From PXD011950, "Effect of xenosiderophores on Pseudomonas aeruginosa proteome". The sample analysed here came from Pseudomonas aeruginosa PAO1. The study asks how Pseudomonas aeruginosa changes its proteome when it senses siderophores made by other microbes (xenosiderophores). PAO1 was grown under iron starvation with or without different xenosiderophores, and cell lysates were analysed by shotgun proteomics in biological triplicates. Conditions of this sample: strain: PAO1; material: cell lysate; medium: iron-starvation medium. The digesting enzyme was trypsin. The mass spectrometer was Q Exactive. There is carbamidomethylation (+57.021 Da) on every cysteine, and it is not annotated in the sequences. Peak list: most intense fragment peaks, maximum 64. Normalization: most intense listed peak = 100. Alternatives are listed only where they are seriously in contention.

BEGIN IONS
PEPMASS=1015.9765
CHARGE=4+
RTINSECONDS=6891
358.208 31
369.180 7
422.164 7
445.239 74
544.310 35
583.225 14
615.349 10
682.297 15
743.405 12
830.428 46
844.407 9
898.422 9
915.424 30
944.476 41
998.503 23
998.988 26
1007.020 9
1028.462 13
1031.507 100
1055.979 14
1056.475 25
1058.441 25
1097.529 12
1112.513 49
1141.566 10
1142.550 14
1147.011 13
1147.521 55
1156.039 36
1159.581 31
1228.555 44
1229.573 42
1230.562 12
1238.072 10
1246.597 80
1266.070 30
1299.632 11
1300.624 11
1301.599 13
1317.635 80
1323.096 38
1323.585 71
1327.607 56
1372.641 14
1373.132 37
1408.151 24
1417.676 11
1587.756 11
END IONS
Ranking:
1. MNAHEVNFDGLVGPTHNYGGLSYGNVASQSNSQAVSNPK (99%)
Chemical formula: C173H262N52O60S | Monoisotopic mass: 4059.8770 Da | Bonds covered: 22 of 38 | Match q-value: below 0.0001 | Source protein: N-succinylarginine dihydrolase (astB, O50175) | Residues: 1-39 | Measured neutral mass: 4059.877 Da | Order not shown by the fragments: M1-E5, N7-D9, G10-L11, G13-G20, N37-K39
Assigned peaks:
y3 358.208
SYGN internal 422.164
y4 445.239
y5 544.310
b5 583.225
y6 615.349
b6 682.297
y7 743.405
y8 830.428
b26+++ 915.424
y9 944.476
y10 1031.507
b20++ 1055.979
b20++ iso1 1056.475
b9 1058.441
b21++ 1112.513
y11-H2O 1141.566
y11-NH3 1142.550
b22-H2O++ 1147.011
b22-NH3++ 1147.521
b22++ 1156.039
y11 1159.581
b11 1228.555
y12-NH3 1229.573
y12 1246.597
b24++ 1266.070
y13-H2O 1299.632
y13-NH3 1300.624
y13 1317.635
b25++ 1323.096
b12 1327.607
b26++ 1372.641
b26++ iso1 1373.132
b27++ 1408.151
y16 1587.756